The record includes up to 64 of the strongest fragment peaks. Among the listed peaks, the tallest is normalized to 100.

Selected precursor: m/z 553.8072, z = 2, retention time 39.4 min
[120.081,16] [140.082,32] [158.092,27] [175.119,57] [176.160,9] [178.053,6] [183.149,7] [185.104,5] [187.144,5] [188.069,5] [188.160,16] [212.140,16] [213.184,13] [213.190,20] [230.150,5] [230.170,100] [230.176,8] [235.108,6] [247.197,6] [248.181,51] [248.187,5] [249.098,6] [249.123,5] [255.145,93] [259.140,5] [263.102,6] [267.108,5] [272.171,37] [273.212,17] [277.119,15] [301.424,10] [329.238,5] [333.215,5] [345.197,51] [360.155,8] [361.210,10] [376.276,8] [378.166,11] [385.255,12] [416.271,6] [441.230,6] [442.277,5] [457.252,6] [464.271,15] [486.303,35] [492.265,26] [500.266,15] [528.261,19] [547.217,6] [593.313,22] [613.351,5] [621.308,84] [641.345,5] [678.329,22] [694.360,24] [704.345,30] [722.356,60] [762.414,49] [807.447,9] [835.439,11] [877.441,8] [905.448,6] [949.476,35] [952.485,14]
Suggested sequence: [TMT6plex]-DFETLPR
P(correct): 99%
Runners-up: n/a
Elemental formula: C47[13C]4H80N11[15N]O15; Calculated monoisotopic mass: 1105.5971 Da; Precursor mass error: +2.5 ppm; Backbone bonds with an ion: 6 of 6; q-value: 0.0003; Protein: von Willebrand factor (Vwf, Q8CIZ8); Location: 1653-1659; Species: Mus musculus
Interpreted peaks:
120.08  Imm-F
158.09  y1-NH3
175.12  y1
230.17  whole tag
249.12  FE-CO internal
255.15  y2-NH3
272.17  y2
277.12  FE internal
345.20  b1
360.16  FET-H2O internal
378.17  FET internal
385.26  y3
464.27  a2
486.30  y4
492.27  b2
593.31  a3
621.31  b3
694.36  a4
704.35  b4-H2O
722.36  b4
762.41  y6
807.45  a5
835.44  b5

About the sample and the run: The analysed material came from Mus musculus. Sample conditions: run type: fraction series; material: hippocampus; time: 12 months of age; extract: RIPA-insoluble fraction (8 M urea, 2% SDS); tmt mix: wild type and N40K transgenic; fraction: 32. The sample was digested using trypsin. Peptides were fragmented with HCD and the spectra were recorded on Q Exactive HF.